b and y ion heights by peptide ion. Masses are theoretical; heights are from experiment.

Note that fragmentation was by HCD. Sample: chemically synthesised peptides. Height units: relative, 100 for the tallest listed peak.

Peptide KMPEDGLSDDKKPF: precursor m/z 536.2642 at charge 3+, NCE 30
166.086 4 y1
260.143 10 b2
260.168 2 y4²⁺
263.139 65 y2
317.682 9 y5²⁺
329.647 1 b6²⁺
375.195 3 y6²⁺
391.234 6 y3
418.711 11 y7²⁺
475.253 2 y8²⁺
486.238 1 b4
503.764 4 y9²⁺
519.329 5 y4
561.277 5 y10²⁺
601.265 3 b5
608.779 1 b11²⁺
625.799 4 y11²⁺
634.356 3 y5
658.286 9 b6
672.827 3 b12²⁺
674.325 100 y12²⁺
739.845 13 y13²⁺
749.383 3 y6
771.371 4 b7
836.415 9 y7
858.403 1 b8
949.499 1 y8
973.430 2 b9
1006.520 2 y9
1088.456 1 b10
1121.547 4 y10
1216.551 2 b11

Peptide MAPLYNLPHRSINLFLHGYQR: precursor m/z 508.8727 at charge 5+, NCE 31
175.119 14 y1
203.085 29 b2
262.135 5 y4²⁺
303.178 3 y2
330.664 42 y5²⁺
387.206 9 y6²⁺
460.741 9 y7²⁺
465.252 6 b12³⁺
466.241 10 y3
503.266 6 b13³⁺
523.262 63 y4
547.630 17 y13³⁺
574.304 16 y9²⁺
579.981 100 y14³⁺
617.676 17 y15³⁺
655.690 36 y16³⁺
660.321 56 y5
710.045 72 y17³⁺
747.740 40 y18³⁺
754.396 8 b13²⁺
773.405 17 y6
869.468 35 y14²⁺

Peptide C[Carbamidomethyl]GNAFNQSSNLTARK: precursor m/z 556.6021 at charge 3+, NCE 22
147.113 2 y1
218.059 20 b2
332.102 18 b3
395.233 4 y7²⁺
403.139 19 b4
438.749 9 y8²⁺
475.299 15 y4
502.778 10 y9²⁺
550.208 8 b5
559.799 42 y10²⁺
633.333 100 y11²⁺
668.852 72 y12²⁺
702.426 3 y6
725.873 79 y13²⁺
754.384 36 y14²⁺
789.458 10 y7
876.490 8 y8

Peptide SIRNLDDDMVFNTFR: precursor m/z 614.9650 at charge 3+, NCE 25
175.119 4 y1
201.123 3 b2
322.187 3 y2
342.677 8 y5²⁺
350.193 2 b6²⁺
392.211 4 y6²⁺
407.706 1 b7²⁺
423.235 7 y3
457.731 1 y7²⁺
465.220 14 b8²⁺
471.267 1 b4
530.740 7 b9²⁺
537.278 29 y4
580.274 1 b10²⁺
584.352 1 b5
684.346 100 y5
699.378 4 b6
783.415 30 y6
814.405 4 b7
821.886 1 y13²⁺
914.455 5 y7
929.432 41 b8
1029.482 1 y8
1060.473 47 b9
1144.509 1 y9
1159.541 15 b10

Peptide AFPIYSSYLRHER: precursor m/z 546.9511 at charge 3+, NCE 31
175.119 8 y1
219.113 7 b2
304.162 2 y2
437.238 2 y6²⁺
441.220 2 y3
480.754 1 y7²⁺
524.270 11 y8²⁺
605.802 100 y9²⁺
662.344 41 y10²⁺
710.870 96 y11²⁺